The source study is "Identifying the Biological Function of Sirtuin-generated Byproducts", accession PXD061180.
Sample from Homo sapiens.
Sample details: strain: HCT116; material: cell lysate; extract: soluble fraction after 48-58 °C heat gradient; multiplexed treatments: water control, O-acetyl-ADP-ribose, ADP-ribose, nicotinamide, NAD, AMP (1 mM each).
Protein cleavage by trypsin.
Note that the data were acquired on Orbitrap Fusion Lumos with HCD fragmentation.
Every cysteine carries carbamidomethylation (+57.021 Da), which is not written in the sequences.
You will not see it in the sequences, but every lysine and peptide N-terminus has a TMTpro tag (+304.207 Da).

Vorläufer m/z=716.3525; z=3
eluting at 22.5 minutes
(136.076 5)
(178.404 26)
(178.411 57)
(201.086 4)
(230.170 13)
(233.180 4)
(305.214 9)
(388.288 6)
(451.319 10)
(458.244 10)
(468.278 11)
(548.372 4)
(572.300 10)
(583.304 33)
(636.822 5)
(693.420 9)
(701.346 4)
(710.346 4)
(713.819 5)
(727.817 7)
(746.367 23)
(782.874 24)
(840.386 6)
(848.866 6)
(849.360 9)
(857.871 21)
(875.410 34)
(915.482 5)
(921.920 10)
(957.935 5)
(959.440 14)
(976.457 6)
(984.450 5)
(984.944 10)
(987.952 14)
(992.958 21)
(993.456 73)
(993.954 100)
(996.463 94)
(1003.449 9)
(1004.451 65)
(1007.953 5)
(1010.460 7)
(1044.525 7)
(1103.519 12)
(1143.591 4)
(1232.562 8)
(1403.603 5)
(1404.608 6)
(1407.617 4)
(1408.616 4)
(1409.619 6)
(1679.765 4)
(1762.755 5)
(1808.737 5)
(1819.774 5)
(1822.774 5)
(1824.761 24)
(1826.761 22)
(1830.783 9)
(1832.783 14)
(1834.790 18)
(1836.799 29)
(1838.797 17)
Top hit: YDYEEVEAEGANK + a sodium ion in place of a proton (+21.982 Da) (site open) (highly likely, 90%)
Ion assignments: 451.319 y1, 693.420 y4, 915.482 y6, 458.244 y6^2, 1044.525 y7, 1143.591 y8, 572.300 y8^2, 636.822 y9^2, 701.346 y10^2, 782.874 y11^2, 1679.765 y12, 840.386 y12^2, 468.278 b1, 583.304 b2, 746.367 b3, 875.410 b4, 1004.451 b5, 1103.519 b6, 1232.562 b7, 976.457 a5, 710.346 precursor-H2O^3, 136.076 immonium Y, 305.214 intact tag